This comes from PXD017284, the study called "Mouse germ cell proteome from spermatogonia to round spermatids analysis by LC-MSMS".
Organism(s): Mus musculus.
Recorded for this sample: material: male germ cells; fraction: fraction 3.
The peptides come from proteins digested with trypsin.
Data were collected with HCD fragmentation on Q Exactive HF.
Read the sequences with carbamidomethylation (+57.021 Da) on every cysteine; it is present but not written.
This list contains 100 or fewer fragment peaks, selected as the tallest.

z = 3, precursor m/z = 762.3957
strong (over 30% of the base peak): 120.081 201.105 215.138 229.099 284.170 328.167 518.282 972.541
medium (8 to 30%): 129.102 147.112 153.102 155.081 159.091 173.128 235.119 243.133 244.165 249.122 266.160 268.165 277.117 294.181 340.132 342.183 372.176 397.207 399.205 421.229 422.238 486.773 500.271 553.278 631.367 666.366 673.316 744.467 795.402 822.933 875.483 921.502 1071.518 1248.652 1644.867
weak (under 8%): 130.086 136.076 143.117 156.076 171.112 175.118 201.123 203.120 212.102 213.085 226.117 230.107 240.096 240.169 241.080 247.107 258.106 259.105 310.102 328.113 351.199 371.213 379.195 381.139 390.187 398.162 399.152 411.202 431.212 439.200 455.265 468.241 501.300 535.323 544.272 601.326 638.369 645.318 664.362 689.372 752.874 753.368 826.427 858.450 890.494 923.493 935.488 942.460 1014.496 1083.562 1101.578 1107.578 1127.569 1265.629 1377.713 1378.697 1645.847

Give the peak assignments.
ion	m/z
imm(F)	120.081
y1-H2O	129.102
y1-NH3	130.086
y1	147.112
a2	215.138
internal APG	226.117
b2	243.133
y2-H2O	266.160
internal VAP	268.165
y2	284.170
internal PMV	328.167
internal PML	342.183
internal PHH	372.176
internal PGIE	397.207
internal PMVA	399.205
y3	421.229
internal PMLI	455.265
y8^2	486.773
y4-H2O	500.271
y4	518.282
internal PGIEF	544.272
internal PMVAPG	553.278
y5	631.367
internal PGIEFE	673.316
b8	795.402
y14^2	822.933
y15^2	858.450
y7	875.483
y8	972.541
y9-H2O	1083.562
y9	1101.578
y10	1248.652
y11	1377.713
y14	1644.867

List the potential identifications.
  IEPMVAPGIEFEPMLIPHHK (confident, 99%)

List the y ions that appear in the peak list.
y1, y2, y3, y4, y5, y7, y8, y9, y10, y11, y14 and y15.

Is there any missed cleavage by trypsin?
No.